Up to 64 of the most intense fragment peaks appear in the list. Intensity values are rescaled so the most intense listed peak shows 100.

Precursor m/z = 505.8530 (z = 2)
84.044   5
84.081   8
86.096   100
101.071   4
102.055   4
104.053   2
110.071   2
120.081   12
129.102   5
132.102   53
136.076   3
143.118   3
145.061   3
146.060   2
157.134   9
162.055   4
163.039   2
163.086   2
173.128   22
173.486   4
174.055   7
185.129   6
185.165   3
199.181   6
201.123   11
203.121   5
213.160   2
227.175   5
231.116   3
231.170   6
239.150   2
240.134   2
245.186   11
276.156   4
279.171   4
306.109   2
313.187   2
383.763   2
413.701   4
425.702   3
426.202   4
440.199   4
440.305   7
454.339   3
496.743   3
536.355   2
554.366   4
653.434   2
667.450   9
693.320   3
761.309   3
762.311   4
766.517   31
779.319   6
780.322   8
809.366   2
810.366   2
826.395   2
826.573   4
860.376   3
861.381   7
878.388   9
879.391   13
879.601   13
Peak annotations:
immonium L/I	86.096
y1	132.102
b7	766.517
b8	879.601
y2	245.186
a2	157.134
b6	667.450
immonium K-NH3	84.081
b8^2	440.305
b2	185.129
immonium Q-NH3	84.044
y2-H2O	227.175
b5	554.366
immonium Q	101.071
y7	826.573
int(KLLV)	454.339
int(LV-CO)	185.165
b3	313.187
b7^2	383.763
int(LV)	213.160
b5-H2O	536.355
Peptide: ALQKLLVIL (99%)
Modifications: none | Molecular formula: C49H91N11O11 | Monoisotopic mass: 1009.6900 Da | Error: +1.5 ppm | Bond coverage: 6 of 8 | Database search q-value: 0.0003 | Source protein: Nucleotide exchange factor SIL1 (SIL1, Q9H173) | Species: Homo sapiens

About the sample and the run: The sample analysed here came from Homo sapiens. Experimental condition: run type: fraction series; strain: SK-N-MC expressing HLA-A*02:01; material: cells; health: Ewing sarcoma; treatment: interferon gamma; dose: 100 IU/mL; time: 24 h; extract: HLA class I peptides (bb7.2 immunoprecipitation); fraction: 9. No enzymatic digestion preceded the measurement of these peptides. Note that the data were acquired on Orbitrap Fusion with HCD fragmentation.